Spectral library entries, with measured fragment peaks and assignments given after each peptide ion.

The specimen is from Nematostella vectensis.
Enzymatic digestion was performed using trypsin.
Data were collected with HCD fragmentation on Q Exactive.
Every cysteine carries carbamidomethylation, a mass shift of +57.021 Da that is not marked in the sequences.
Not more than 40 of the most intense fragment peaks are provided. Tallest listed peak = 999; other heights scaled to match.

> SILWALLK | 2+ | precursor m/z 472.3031
69.071 32
70.066 29
72.081 41
73.218 42
81.070 87
84.081 24 K-NH3 immonium
86.097 396 L/I immonium
87.056 44
95.086 23
105.066 14
120.081 39
128.107 38
129.102 51 y1-H2O
130.086 22 y1-NH3
136.076 26
137.132 15
141.103 29
147.113 69 y1
159.091 32 W immonium
173.129 999 a2
185.129 16 int AL
199.180 21
201.123 252 b2
258.123 40 int WA
260.197 67 y2
263.139 15
272.175 20 int LW-CO
298.212 17 int ALL
300.171 49 int LW
314.208 22 b3
371.207 168 int LWA
372.249 21
373.281 55 y3
444.318 90 y4
456.297 23
484.292 60 int ILWA
630.399 99 y5
737.338 14
738.328 30
743.481 170 y6
Confidence: 99%

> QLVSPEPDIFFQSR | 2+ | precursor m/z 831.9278
120.081 133 F immonium
129.102 299
136.076 242
169.134 120
175.119 144 y1
185.092 106 int SP
187.108 140 int VS
196.144 295
197.129 460
199.108 183 int PE-CO
214.155 754 a2
224.139 412 b2-H2O
225.124 115 b2-NH3
227.103 293 int PE
242.150 659 b2
296.197 104
300.156 205
314.134 133 int SPE
323.208 214 b3-H2O
324.191 224 b3-NH3
341.218 560 b3
385.246 110
392.232 144
410.240 213 b4-H2O
411.224 161 b4-NH3
413.241 395
428.251 105 b4
505.256 150 y8++
526.328 130
537.278 154 y4
618.306 120 y10++
684.345 201 y5
797.430 316 y6
822.922 219 parent-H2O++
823.425 286 parent-H2O++ 13C
1009.509 842 y8
1138.567 176
1235.605 999 y10
1322.636 714 y11
1421.702 368 y12
Confidence: 99%

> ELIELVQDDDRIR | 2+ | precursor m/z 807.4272
120.081 364
129.102 272
130.086 122
132.102 222
136.076 242
143.118 134
147.113 157
171.113 124
175.120 355 y1
189.123 208
197.128 85
212.103 174
215.139 529 a2
233.165 294
243.134 895 b2
254.149 85
276.155 167
288.204 132 y2
299.135 140
356.218 151 b3
444.304 397 y3
467.251 83 b4-H2O
485.260 207 b4
559.331 171 y4
565.301 184 y9++
598.345 135 b5
645.316 186
789.404 158
798.422 999 parent-H2O++
851.424 228
886.437 209
900.415 138 y7-NH3
952.423 167
964.506 163
965.510 186
970.464 608
999.485 162 y8-NH3
1001.475 171
1001.957 143
1207.635 146
Confidence: 99%

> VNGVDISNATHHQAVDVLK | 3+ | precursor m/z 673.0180
147.113 310 y1
155.081 209
159.092 470
169.097 170
171.113 195 int AV
186.124 171 a2
197.092 182 b2-NH3
201.123 183 int IS
214.118 337 b2
234.144 154
242.150 396
256.092 205
260.196 211 y2
271.140 527 b3
274.103 274
279.134 452
325.187 612
359.265 225 y3
377.128 371
439.165 225
474.293 170 y4
479.252 182
576.314 200
620.323 340
645.293 249
659.366 205
664.341 338
666.855 165 y12++
710.370 598 y13++
723.343 168
766.913 383 y14++
772.453 225 y7
824.426 999 y15++
889.452 292
902.470 539 y17++
909.515 167 y8
956.495 180
957.499 438
990.505 329
1039.550 156
Confidence: 99%

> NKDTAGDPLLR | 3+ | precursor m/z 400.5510
84.045 110
84.081 349 K-NH3 immonium
86.097 429 L/I immonium
87.056 127 a1
88.040 303 D immonium
97.934 56
101.071 43
110.072 498
120.081 224
127.050 40
129.102 392
131.081 39
133.043 39
136.076 231
147.113 35
157.134 70
173.056 161 int GD
173.128 93
175.119 355 y1
183.149 177 int PL-CO
185.092 35
185.165 41
209.092 63
211.144 77 int PL
226.118 101 b2-NH3
243.145 75 b2
244.165 69
249.673 963 y4++
257.140 151
271.176 38 y2-NH3
285.135 147 b6-H2O++
288.203 323 y2
289.667 99
358.170 65 b3
459.219 142 b4
498.340 999 y4
515.329 194
530.259 37 b5
662.397 161
702.304 92 b7
Confidence: 99%